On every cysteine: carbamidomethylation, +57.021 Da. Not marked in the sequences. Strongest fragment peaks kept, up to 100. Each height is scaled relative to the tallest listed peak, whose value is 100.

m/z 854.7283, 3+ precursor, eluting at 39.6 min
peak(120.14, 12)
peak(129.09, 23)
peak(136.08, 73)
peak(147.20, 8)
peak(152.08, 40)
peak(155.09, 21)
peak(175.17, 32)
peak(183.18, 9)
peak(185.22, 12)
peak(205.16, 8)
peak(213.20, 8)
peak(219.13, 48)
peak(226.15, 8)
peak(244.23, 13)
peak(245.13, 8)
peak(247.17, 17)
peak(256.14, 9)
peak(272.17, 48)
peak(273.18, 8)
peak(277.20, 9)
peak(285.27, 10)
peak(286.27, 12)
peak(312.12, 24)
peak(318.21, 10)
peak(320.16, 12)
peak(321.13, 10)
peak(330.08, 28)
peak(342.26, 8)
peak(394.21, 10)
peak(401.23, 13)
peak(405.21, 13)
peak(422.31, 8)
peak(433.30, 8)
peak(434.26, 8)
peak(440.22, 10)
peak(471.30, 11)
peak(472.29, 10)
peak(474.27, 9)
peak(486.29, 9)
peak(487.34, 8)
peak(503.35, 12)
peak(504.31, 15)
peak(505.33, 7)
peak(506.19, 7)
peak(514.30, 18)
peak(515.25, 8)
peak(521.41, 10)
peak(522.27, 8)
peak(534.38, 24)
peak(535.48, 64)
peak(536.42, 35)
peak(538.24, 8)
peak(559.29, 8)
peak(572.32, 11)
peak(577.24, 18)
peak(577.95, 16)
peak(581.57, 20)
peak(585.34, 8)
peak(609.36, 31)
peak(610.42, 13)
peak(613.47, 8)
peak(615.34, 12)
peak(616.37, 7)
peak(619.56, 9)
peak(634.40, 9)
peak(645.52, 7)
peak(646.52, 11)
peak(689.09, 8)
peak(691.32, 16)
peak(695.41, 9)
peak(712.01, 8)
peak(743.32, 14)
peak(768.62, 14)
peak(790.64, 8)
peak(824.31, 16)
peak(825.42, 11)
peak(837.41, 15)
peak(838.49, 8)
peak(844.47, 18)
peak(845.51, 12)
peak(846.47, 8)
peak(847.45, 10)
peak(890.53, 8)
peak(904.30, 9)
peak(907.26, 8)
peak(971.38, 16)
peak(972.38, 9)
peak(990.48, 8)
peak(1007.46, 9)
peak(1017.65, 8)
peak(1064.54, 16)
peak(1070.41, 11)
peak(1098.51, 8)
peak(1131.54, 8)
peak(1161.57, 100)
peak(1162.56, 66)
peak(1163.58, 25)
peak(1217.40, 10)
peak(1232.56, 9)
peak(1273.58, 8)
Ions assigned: 175.17 (y1 +R), 272.17 (y2 +P), 401.23 (y3 +E), 514.30 (y4 +L), 615.34 (y5 +T), 743.32 (y6 +Q), 844.47 (y7 +T), 1007.46 (y8 +Y), 504.31 (y8^2+), 1064.54 (y9 +G), 1161.57 (y10 +P), 581.57 (y10^2+), 1232.56 (y11 +A), 695.41 (b5), 471.30 (b7^2+ +DM), 1070.41 (b8 +E), 535.48 (b8^2+), 1217.40 (b9 +M[+15.9949]), 609.36 (b9^2+), 990.48 (y8-NH3), 120.14 (imm. F), 136.08 (imm. Y), 845.51 (y7 M+1), 1162.56 (y10 M+1)
Rank 1: M[+31.9898]VFERDMEM[+15.9949]LAPGYTQTLEPR, 0.70; else MVFERDM[+31.9898]EM[+15.9949]LAPGYTQTLEPR, 0.10
The peaks do not settle the modification site.
Protein match: LPS-assembly protein LptD (lptD, Q8XA13)

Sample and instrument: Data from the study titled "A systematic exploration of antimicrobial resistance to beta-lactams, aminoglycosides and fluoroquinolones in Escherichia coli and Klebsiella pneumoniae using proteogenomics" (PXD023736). The origin of the sample is Escherichia coli. Sample conditions: material: cell pellet; medium: Mueller-Hinton II broth; time: overnight culture. The proteins had been digested by trypsin. Run on Orbitrap Fusion Lumos, fragmented with HCD. Fragment tolerance: 0.5 m/z.